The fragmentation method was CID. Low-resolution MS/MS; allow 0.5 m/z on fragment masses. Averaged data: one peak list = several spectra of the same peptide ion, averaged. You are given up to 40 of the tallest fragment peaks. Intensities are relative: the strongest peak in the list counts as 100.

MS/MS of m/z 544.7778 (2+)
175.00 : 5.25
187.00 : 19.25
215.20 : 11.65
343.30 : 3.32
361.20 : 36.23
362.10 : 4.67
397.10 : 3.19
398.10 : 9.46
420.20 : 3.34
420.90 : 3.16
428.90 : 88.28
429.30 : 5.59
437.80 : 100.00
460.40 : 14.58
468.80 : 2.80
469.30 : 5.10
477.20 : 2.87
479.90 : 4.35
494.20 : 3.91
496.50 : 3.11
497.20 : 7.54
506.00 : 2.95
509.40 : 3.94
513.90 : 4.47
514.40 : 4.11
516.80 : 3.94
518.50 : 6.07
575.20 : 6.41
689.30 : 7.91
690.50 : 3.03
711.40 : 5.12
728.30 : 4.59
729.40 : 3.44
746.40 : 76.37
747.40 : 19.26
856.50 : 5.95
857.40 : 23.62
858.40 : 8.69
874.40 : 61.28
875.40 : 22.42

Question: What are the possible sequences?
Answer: {"TLQGNDVWR": "99%"}

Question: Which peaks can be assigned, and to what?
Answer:
175.00	y1
187.00	a2
215.20	b2
361.20	y2
362.10	y2 iso1
428.90	y7-H2O++
437.80	y7++
460.40	y3
494.20	y8++
497.20	b5-NH3
514.40	b5
575.20	y4
689.30	y5
711.40	b7-NH3
746.40	y6
747.40	y6 iso1
856.50	y7-H2O
857.40	y7-NH3
858.40	y7-NH3 iso1
874.40	y7
875.40	y7 iso1